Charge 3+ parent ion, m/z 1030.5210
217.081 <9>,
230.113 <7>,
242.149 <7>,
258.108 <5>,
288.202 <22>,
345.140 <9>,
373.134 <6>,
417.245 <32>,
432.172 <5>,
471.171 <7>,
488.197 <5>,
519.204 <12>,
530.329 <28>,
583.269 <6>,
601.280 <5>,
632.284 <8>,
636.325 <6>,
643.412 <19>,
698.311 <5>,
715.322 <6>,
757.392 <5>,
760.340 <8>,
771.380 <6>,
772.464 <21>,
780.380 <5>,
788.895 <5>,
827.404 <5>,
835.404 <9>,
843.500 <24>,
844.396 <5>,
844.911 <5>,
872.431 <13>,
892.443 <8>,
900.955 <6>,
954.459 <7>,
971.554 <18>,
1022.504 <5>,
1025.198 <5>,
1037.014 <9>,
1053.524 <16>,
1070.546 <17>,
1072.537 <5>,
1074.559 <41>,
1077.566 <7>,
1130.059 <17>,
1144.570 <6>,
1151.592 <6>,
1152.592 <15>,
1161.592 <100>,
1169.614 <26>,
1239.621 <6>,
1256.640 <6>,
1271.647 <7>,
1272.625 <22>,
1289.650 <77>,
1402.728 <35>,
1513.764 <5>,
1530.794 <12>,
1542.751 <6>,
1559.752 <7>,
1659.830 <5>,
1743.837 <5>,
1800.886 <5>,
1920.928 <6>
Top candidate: QTEELNKQVVSSSEQLQSCQAEIIELR
Reliability: high, 99%
Explained intensity: 79%
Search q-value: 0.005
Neutral mass: 3088.541 Da
Order taken from the database: Q1-T2, K7-V9, Q20-E22, L26-R27
Interpreted peaks: y2 (288.202); y3 (417.245); y4 (530.329); y5 (643.412); y8 (971.554); y9 (1074.559); y10 (1161.592); y11 (1289.650); y12 (1402.728); y13 (1530.794); y14 (1659.830); y17 (1920.928); b2 (230.113); b4 (488.197); b5 (601.280); b6 (715.322); b9 (1070.546); b10 (1169.614); b11 (1256.640); b14 (1559.752); b14^2 (780.380); b16 (1800.886); b16^2 (900.955); y10-17 (1144.570); y11-18 (1271.647); y11-17 (1272.625); y11-18^2 (636.325); y13-17 (1513.764); y13-17^2 (757.392); b4-17 (471.171); b5-18 (583.269); b8-17 (954.459); b9-17 (1053.524); b10-18 (1151.592); b10-17 (1152.592); b11-17 (1239.621); b14-18^2 (771.380); b15-18^2 (835.404); b16-17^2 (892.443); internal SE (217.081); internal QL (242.149); internal EQ (258.108); internal SEQ (345.140); internal SSEQ (432.172)

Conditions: Species listed for the study: Homo sapiens and Mus musculus. Enzymatic digestion was performed using trypsin. Measurements were performed with Q Exactive as the instrument.